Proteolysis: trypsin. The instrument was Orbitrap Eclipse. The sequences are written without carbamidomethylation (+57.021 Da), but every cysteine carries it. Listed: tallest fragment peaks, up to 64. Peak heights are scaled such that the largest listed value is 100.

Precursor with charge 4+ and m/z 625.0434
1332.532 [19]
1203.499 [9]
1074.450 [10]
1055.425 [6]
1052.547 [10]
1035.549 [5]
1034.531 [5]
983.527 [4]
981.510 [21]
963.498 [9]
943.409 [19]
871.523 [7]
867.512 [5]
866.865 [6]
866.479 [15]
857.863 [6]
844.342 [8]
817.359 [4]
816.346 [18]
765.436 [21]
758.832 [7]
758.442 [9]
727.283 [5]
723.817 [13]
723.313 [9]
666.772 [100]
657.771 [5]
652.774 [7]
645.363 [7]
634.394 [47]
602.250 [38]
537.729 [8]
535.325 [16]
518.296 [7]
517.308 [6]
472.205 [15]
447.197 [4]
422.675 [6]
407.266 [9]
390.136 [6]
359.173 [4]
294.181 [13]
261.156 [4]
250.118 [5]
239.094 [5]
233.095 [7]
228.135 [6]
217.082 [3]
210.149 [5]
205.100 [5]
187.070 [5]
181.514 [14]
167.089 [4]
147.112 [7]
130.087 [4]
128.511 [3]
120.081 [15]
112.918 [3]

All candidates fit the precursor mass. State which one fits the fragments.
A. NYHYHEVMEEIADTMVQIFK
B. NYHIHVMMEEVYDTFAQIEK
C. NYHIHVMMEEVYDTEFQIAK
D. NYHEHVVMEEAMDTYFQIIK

NYHYHEVMEEIADTMVQIFK, listed as A. Matched b and y ion counts: 23 for A, 2 for B, 1 for C and 2 for D.

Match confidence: confident
Peak assignments: 120.081 Imm-F, 130.087 y1-NH3, 147.112 y1, 187.070 internal-AD, 205.100 internal-TM-CO, 217.082 internal-DT, 228.135 internal-VQ, 233.095 internal-TM, 250.118 a2, 294.181 y2, 359.173 internal-MVQ, 390.136 internal-MEE, 407.266 y3, 422.675 b6++, 472.205 b7++, 518.296 y4-NH3, 535.325 y4, 537.729 b8++, 602.250 b9++, 634.394 y5, 657.771 b10-H2O++, 666.772 b10++, 723.313 b11++, 723.817 b11++ isotope, 758.832 b12++, 765.436 y6, 816.346 b13++, 844.342 b6, 857.863 b14-H2O++, 866.479 y7, 866.865 b14++, 943.409 b7, 963.498 y8-H2O, 981.510 y8, 1034.531 y9-H2O, 1052.547 y9, 1074.450 b8, 1203.499 b9, 1332.532 b10